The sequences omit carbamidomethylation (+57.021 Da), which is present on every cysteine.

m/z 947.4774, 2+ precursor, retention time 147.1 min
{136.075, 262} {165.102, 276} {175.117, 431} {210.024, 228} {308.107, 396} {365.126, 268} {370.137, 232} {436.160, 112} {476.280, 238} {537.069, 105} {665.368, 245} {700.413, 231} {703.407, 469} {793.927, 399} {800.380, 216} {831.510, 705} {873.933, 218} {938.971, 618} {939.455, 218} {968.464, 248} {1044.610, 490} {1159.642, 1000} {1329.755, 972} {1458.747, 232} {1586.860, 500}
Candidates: {"FCGAEGLDNVKNLSTLR": "confident"}
Modifications: only the fixed ones; Molecular formula: C80H132N24O27S; Monoisotopic mass: 1892.9414 Da; Error: -0.6 ppm; Protein: Thiol peroxidase (tpx, Q88GY0); Position in protein: 93-109; Neutral mass: 1892.940 Da
Fragment assignments:
| m/z | ion |
|---|---|
| 175.117 | y1 |
| 308.107 | b2 |
| 365.126 | b3 |
| 436.160 | b4 |
| 476.280 | y4 |
| 665.368 | y12 2+ |
| 703.407 | y6 |
| 793.927 | y15 2+ |
| 831.510 | y7 |
| 873.933 | y16 2+ |
| 938.971 | p-NH3 2+ |
| 1044.610 | y9 |
| 1159.642 | y10 |
| 1329.755 | y12 |
| 1586.860 | y15 |

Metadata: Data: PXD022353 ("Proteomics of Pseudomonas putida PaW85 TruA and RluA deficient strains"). Species: Pseudomonas putida KT2440. Protease used: trypsin. MS instrument: LTQ Orbitrap XL.